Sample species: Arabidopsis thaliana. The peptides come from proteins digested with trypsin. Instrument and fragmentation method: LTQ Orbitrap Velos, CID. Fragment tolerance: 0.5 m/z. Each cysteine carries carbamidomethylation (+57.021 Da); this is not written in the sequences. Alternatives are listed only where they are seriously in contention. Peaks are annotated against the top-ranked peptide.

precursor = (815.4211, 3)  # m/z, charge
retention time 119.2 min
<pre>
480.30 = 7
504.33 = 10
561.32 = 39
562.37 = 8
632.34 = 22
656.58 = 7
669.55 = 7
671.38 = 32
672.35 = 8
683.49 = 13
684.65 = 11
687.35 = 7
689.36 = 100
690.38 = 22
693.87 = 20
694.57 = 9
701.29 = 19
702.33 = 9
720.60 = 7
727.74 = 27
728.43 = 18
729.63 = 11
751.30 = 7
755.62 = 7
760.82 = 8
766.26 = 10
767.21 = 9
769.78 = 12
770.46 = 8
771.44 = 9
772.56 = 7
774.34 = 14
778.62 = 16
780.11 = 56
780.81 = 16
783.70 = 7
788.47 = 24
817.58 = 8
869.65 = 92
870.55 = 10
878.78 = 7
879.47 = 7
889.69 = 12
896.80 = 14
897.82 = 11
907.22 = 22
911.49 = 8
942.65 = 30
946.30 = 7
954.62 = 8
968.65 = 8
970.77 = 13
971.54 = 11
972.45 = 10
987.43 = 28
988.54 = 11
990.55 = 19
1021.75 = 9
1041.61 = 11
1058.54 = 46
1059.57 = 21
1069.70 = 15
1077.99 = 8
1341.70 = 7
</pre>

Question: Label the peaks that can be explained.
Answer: y4 at 504.33, y5 at 561.32, y5 M+1 at 562.37, y6 at 632.34, b14++ at 671.38, b8 at 687.35, y7 at 689.36, y7 M+1 at 690.38, y13++ at 693.87, b15++ at 727.74, y8-NH3 at 771.44, b9 at 774.34, b16++ at 778.62, y8 at 788.47, b18-H2O++ at 869.65, y17++ at 879.47, b19++ at 907.22, b20++ at 942.65, b11 at 987.43, b11 M+1 at 988.54, y10 at 990.55, b22++ at 1021.75, b12 at 1058.54, b12 M+1 at 1059.57, b23++ at 1077.99, b14 at 1341.70

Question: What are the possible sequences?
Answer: AGPSSSSLSNVAPWITTVGAGTLDR [secure, 99%]

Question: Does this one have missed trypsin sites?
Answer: No, none.

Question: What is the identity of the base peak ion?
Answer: The peak at m/z 689.36 is assigned to y7, which represents the last 7 residues (GAGTLDR), charge 1+.

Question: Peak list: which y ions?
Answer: y4, y5, y6, y7, y8, y10, y13 and y17.

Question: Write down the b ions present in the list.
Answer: b8, b9, b11, b12, b14, b15, b16, b19, b20, b22 and b23.